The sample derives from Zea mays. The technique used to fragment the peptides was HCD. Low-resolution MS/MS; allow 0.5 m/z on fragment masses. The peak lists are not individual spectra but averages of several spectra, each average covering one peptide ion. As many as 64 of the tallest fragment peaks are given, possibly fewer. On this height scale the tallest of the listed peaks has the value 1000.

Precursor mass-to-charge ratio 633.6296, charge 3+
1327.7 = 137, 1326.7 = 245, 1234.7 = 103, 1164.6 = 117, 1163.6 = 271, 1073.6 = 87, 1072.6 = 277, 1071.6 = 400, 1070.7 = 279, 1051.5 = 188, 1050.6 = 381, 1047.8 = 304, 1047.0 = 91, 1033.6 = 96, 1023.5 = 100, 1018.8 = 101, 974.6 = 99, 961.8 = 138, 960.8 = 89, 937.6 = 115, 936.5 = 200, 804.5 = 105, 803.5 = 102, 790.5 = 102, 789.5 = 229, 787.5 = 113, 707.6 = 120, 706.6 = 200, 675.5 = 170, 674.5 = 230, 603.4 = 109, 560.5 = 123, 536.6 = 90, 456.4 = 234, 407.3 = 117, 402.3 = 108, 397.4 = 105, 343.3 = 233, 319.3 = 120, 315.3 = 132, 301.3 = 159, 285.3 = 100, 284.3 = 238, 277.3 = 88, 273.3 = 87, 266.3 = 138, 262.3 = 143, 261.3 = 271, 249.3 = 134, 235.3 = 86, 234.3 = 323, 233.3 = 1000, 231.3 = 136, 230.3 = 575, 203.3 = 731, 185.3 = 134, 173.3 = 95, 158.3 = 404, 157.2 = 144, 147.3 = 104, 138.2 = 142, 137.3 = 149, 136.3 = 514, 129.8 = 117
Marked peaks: 147.3 [y1 +K] | 319.3 [y3 +GD] | 456.4 [y4 +H] | 603.4 [y5 +F] | 674.5 [y6 +A] | 789.5 [y7 +D] | 936.5 [y8 +F] | 1050.6 [y9 +N] | 1163.6 [y10 +L] | 1326.7 [y11 +Y] | 301.3 [y3-H2O] | 1033.6 [y9-NH3] | 203.3 [a2] | 136.3 [immonium Y] | 790.5 [y7 iso1] | 937.6 [y8 iso1] | 1051.5 [y9 iso1] | 1164.6 [y10 iso1] | 1327.7 [y11 iso1]
Putative peptide: MVNN[Deamidated]IYLNFDAFHGDK - about even; alternatively MVN[Deamidated]NIYLNFDAFHGDK - less likely; alternatively MVNNIYLN[Deamidated]FDAFHGDK - less likely